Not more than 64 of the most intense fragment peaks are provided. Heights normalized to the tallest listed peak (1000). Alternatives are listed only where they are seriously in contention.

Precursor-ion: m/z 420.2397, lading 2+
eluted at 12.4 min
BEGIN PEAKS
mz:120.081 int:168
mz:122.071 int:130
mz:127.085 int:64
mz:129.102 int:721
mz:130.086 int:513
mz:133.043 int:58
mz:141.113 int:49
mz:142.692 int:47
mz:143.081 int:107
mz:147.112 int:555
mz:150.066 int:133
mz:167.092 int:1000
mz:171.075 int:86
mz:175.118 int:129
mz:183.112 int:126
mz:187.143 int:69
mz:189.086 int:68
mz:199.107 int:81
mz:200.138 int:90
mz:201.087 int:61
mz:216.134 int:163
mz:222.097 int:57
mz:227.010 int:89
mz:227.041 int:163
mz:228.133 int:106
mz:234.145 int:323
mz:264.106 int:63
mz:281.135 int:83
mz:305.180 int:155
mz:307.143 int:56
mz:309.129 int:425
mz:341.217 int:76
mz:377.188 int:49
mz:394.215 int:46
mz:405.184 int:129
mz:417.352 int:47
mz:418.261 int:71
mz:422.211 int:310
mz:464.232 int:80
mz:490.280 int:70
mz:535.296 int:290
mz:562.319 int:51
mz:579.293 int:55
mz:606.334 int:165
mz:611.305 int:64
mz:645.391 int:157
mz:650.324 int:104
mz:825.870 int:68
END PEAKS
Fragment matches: [(147.112, "y1 +K"), (234.145, "y2 +S"), (305.180, "y3 +A"), (418.261, "y4 +L"), (645.391, "y6 +NL"), (309.129, "b2 +[Carbamidomethyl]-HN"), (422.211, "b3 +L"), (535.296, "b4 +L"), (606.334, "b5 +A"), (129.102, "y1-H2O"), (130.086, "y1-NH3"), (216.134, "y2-H2O"), (405.184, "b3-NH3"), (167.092, "a1"), (281.135, "a2"), (394.215, "a3"), (200.138, "internal-NL-CO"), (228.133, "internal-NL"), (341.217, "internal-NLL")]
Peptide matches:
- [Carbamidomethyl]-HNLLASK | 80%
- H[Carbamidomethyl]NLLASK | 10%
Same sequence; the site is what is uncertain.
Source protein: Spectrin beta chain, non-erythrocytic 1 (SPTBN1, Q01082)

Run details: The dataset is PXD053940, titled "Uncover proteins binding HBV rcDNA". The origin of the sample is Homo sapiens. Sample conditions: strain: HepG2-NTCP-K7; material: cell extract; time: 5 min; extract: streptavidin bead pull-down, urea elution. Proteolysis: trypsin. Instrument = Orbitrap Exploris 480; fragmentation = HCD.